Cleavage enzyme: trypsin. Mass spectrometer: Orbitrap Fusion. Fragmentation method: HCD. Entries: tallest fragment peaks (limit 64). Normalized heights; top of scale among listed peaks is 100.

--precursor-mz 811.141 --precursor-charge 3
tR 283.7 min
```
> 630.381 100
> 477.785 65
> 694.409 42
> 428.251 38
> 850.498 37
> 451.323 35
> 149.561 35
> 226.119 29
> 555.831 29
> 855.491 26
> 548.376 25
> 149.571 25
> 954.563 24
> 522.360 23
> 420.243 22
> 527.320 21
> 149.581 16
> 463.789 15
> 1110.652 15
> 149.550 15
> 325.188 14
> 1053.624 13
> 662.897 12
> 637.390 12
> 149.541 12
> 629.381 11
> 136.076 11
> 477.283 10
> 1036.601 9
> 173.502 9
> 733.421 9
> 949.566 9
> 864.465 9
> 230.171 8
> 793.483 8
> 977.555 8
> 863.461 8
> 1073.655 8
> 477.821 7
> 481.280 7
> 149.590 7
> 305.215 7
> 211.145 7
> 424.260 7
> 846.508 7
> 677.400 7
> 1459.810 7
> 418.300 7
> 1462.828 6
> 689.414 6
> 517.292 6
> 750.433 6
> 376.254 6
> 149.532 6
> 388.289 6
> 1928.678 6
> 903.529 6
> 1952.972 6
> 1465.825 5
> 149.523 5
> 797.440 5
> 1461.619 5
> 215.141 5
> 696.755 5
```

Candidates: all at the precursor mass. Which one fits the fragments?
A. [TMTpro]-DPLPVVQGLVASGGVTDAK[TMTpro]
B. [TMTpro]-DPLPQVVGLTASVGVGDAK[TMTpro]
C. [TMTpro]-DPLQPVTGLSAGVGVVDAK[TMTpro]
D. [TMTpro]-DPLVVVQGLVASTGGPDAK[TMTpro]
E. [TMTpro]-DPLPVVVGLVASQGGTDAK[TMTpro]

Which one? B, [TMTpro]-DPLPQVVGLTASVGVGDAK[TMTpro].

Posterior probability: 99%
Matched peaks: 451.323 -> y1, 522.360 -> y2, 637.390 -> y3, 694.409 -> y4, 793.483 -> y5, 850.498 -> y6, 949.566 -> y7, 1036.601 -> y8, 420.243 -> b1, 517.292 -> b2, 630.381 -> b3, 855.491 -> b5, 954.563 -> b6, 1053.624 -> b7, 1110.652 -> b8, 1465.825 -> b12-NH3, 325.188 -> internal-PQV, 424.260 -> internal-PQVV, 481.280 -> internal-PQVVG, 305.215 -> cleaved tag